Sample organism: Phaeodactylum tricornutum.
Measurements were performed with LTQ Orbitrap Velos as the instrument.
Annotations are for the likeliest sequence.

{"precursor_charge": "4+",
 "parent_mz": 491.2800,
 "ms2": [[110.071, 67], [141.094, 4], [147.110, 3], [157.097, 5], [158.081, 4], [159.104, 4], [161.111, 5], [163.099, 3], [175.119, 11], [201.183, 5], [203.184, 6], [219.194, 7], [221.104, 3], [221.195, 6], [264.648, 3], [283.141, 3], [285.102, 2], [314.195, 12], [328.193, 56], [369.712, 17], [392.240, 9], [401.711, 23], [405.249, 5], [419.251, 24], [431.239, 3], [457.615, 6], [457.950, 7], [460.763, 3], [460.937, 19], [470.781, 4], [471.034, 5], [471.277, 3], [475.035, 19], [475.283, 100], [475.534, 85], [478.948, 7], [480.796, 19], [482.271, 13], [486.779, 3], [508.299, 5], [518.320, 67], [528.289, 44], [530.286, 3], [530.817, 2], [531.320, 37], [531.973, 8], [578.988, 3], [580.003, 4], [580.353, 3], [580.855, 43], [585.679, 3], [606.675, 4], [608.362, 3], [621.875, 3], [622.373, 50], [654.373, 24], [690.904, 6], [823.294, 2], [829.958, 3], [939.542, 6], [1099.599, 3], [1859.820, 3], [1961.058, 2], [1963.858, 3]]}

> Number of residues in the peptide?
It has 13 residues.

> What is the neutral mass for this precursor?
First m/z − 1.00728, then × 4: 1961.091 Da.

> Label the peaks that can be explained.
175.119 (y1 +R) | 431.239 (y4 +GQA) | 528.289 (y5 +P) | 264.648 (y5^2) | 480.796 (y6^2 +K[iTRAQ8plex]) | 531.320 (y7^2 +T) | 580.855 (y8^2 +V) | 654.373 (y9^2 +M[Oxidation]) | 482.271 (y10^3 +H) | 419.251 (b2 +[iTRAQ8plex]-GG) | 518.320 (b3 +V) | 328.193 (b4^2 +H) | 401.711 (b5^2 +M[Oxidation]) | 478.948 (b8^3 +VTK[iTRAQ8plex]) | 622.373 (y9-64^2) | 475.283 (prec-64^4) | 486.779 (prec-18^4) | 157.097 (internal GV) | 283.141 (internal PGQ) | 285.102 (internal HM[Oxidation]) | 110.071 (Imm-H) | 475.534 (prec-64^4 13C)

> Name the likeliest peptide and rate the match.
[iTRAQ8plex]-GGVHM[Oxidation]VTK[iTRAQ8plex]PGQAR
Confidence: confident
Other contenders: -

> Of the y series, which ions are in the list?
y1, y4, y5, y6, y7, y8, y9 and y10.

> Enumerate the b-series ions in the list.
b2, b3, b4, b5 and b8.

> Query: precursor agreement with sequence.
The error is -9.2 ppm relative to the theoretical m/z of 491.2845.